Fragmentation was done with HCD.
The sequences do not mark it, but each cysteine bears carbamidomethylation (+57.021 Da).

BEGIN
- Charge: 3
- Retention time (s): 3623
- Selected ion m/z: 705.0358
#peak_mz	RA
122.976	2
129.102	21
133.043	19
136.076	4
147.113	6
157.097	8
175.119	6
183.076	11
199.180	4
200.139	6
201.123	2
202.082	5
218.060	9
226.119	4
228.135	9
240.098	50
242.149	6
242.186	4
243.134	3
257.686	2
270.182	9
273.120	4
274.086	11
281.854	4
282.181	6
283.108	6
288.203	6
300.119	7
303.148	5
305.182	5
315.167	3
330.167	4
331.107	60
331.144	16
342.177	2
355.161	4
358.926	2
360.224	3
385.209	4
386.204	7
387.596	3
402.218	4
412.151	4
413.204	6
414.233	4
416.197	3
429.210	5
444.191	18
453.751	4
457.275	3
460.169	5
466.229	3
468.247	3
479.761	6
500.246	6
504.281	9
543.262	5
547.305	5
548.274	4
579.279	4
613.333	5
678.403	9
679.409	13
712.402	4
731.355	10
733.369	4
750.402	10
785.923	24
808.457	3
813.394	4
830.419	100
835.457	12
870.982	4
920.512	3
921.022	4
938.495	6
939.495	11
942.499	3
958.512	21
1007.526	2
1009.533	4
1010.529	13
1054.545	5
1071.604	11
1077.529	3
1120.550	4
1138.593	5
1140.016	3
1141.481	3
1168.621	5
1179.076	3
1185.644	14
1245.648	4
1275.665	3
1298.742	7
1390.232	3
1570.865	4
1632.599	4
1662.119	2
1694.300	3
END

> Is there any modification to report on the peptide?
The answer is yes: acetylation on the N-terminus.

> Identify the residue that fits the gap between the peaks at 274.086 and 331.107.
Peak-to-peak difference 57.021; matches glycine (G), residue mass 57.021.

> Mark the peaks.
547.305 is y4, 733.369 is y6 +GE, 830.419 is y7 +P, 958.512 is y8 +K, 479.761 is y8²⁺, 1071.604 is y9 +L, 1185.644 is y10 +N, 1298.742 is y11 +L, 750.402 is y13²⁺ +SN, 785.923 is y14²⁺ +A, 835.457 is y15²⁺ +V, 920.512 is y17²⁺ +GL, 274.086 is b2 +[Acetyl]-AC, 331.107 is b3 +G, 444.191 is b4 +L, 543.262 is b5 +V, 330.167 is y5-NH3²⁺, 813.394 is y7-NH3, 1168.621 is y10-NH3, 416.197 is a4, 200.139 is int NL-CO, 202.082 is int SN, 218.060 is int CG, 228.135 is int NL, 242.186 is int LK, 270.182 is int GLV, 273.120 is int ASN, 315.167 is int SNL, 331.144 is int CGL, 342.177 is int NLN, 386.204 is int ASNL, 429.210 is int SNLN, 133.043 is imm C(cam), 921.022 is y17²⁺ iso1

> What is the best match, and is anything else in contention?
[Acetyl]-ACGLVASNLNLKPGECLRV (secure)